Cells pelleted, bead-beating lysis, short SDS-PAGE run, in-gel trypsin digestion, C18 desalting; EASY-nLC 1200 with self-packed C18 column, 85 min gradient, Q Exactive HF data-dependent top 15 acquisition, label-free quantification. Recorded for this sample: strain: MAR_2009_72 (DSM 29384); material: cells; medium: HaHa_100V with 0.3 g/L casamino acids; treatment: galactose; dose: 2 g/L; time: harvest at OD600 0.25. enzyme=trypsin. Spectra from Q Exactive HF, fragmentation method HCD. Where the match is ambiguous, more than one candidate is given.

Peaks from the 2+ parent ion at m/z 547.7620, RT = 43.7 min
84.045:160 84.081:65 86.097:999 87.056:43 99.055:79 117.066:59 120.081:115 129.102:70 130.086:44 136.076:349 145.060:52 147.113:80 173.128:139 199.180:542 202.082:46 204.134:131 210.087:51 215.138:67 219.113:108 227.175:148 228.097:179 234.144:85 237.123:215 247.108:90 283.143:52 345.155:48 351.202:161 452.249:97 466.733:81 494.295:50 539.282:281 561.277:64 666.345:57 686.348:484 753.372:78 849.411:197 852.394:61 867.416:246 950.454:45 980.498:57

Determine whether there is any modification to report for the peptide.
No modifications to list.

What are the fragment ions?
84.081 imm(K-NH3) | 117.066 a2+ | 120.081 imm(F) | 129.102 y1-H2O+ | 130.086 y1-NH3+ | 136.076 imm(Y) | 145.060 b2+ | 147.113 y1+ | 204.134 y2+ | 228.097 b3-H2O+ | 351.202 y3+ | 452.249 y4+ | 466.733 y8-H2O++ | 539.282 y5+ | 686.348 y6+ | 849.411 y7+ | 950.454 y8+

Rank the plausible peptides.
GSTYFSTFGK
Match confidence: confident, 99%